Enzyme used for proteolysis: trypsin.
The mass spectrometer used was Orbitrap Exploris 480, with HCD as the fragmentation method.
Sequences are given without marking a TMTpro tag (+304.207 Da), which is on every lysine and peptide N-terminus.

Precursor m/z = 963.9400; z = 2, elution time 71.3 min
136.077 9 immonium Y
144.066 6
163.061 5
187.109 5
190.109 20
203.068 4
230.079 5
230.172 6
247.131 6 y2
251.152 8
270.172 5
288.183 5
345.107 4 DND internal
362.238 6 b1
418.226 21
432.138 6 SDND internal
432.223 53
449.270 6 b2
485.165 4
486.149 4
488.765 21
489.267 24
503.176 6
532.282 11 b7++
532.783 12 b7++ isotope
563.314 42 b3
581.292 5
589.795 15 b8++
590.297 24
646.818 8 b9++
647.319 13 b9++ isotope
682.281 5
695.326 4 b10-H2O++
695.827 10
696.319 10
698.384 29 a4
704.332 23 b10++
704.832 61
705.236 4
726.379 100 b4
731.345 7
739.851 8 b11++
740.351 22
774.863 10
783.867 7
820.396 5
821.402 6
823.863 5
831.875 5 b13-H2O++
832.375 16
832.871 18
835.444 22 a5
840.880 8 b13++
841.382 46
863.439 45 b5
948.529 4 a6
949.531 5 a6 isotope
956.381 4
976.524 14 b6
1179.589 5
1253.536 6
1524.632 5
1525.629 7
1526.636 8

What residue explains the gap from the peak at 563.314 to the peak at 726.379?
The match is tyrosine (Y): gap 163.065, residue mass 163.063.

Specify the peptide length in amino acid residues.
Residues: 15.

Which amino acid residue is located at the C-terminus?
Glutamate, E.

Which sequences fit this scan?
GSNYHLSDNDASDVE
Reliability: confident, 99%

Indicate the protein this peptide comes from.
Proton myo-inositol cotransporter (Slc2a13, Q3UHK1), residues 623 to 637.

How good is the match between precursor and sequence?
Taking 963.9355 as the calculated m/z, the error equals +4.7 ppm.

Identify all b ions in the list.
b1, b2, b3, b4, b5, b6, b7, b8, b9, b10, b11 and b13.